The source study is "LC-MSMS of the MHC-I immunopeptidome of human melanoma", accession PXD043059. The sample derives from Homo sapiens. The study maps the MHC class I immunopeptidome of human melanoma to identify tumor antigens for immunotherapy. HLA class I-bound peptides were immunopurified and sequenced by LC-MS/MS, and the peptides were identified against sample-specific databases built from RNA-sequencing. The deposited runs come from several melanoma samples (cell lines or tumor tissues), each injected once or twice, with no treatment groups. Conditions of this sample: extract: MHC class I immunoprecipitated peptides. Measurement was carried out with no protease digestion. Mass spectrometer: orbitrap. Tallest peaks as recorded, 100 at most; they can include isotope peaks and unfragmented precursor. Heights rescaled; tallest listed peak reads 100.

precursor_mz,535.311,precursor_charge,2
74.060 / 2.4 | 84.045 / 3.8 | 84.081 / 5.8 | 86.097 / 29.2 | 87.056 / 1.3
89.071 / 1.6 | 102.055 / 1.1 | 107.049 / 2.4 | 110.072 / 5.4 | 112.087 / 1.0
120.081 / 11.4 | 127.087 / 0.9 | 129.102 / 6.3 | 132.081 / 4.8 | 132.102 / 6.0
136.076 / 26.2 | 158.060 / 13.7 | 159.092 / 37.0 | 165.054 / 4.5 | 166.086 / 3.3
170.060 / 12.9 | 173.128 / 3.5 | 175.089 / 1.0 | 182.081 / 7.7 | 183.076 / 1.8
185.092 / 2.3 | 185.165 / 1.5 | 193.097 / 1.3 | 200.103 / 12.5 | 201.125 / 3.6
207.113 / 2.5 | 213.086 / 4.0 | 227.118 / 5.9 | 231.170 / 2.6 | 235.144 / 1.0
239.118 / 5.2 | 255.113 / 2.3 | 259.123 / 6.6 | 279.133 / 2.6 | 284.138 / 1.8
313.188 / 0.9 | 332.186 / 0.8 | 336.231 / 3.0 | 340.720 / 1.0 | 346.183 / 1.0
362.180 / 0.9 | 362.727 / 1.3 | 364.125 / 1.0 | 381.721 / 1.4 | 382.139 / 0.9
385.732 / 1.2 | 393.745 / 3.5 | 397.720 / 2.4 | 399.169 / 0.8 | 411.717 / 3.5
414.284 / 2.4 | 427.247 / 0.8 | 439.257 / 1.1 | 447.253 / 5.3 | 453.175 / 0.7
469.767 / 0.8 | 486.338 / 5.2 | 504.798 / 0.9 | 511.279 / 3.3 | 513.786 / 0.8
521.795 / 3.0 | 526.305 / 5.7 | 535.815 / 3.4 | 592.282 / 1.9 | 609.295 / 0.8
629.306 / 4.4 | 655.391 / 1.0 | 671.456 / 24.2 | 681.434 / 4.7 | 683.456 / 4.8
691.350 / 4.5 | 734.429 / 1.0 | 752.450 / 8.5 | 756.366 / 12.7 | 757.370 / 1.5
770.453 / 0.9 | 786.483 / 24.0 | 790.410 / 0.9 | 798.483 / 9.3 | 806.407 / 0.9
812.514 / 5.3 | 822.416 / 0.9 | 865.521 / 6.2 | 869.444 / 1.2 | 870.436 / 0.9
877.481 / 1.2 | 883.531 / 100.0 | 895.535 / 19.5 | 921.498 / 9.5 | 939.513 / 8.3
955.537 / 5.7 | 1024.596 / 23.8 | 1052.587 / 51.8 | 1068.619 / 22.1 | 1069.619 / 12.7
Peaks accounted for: 132.102 -> y1 +L; 231.170 -> y2 +V; 486.338 -> y4 +RV; 671.456 -> y6 +GK; 336.231 -> y6²⁺; 786.483 -> y7 +D; 393.745 -> y7²⁺; 883.531 -> y8 +P; 284.138 -> b2 +WP; 399.169 -> b3 +D; 469.767 -> b8²⁺; 865.521 -> y8-H2O; 362.180 -> b6-NH3²⁺; 822.416 -> b7-NH3; 411.717 -> b7-NH3²⁺; 921.498 -> b8-NH3; 526.305 -> p-H2O²⁺; 1069.619 -> p; 185.092 -> PD-CO internal; 213.086 -> PD internal; 84.081 -> imm K-NH3; 86.097 -> imm L/I; 112.087 -> imm R-NH3; 159.092 -> imm W
Match: WPDGKRVVL, probability 99%
Calculated mass: 1068.6080 Da
Explained intensity: 43%
Bonds covered: 6 of 8
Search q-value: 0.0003
From protein: S-adenosylhomocysteine hydrolase-like protein 1 (AHCYL1, O43865)